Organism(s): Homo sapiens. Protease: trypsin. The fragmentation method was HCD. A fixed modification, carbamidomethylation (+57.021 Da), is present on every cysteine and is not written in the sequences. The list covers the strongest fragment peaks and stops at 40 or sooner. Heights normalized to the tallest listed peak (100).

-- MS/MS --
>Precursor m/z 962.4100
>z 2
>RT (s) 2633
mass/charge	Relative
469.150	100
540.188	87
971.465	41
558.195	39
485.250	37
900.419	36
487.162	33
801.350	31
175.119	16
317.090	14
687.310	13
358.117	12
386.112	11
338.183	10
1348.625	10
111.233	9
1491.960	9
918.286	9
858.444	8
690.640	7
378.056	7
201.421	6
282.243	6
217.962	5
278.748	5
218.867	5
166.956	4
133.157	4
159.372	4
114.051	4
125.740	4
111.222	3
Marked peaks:
  175.119 y1 +R
  338.183 y2 +Y
  485.250 y3 +F
  687.310 y5 +SD
  801.350 y6 +N
  900.419 y7 +V
  971.465 y8 +A
  1348.625 y11 +YDV
  386.112 b4-H2O
  487.162 b5-H2O
  558.195 b6-H2O
Top hit: GQ[Deamidated]GCTAYDVAVNSDFYR (0.99)
Formula: C82H118N22O30S
Calculated monoisotopic mass: 1922.8105 Da
Mass error: -2.6 ppm
Order not shown by the fragments: G1-A6, Y7-V9, S13-D14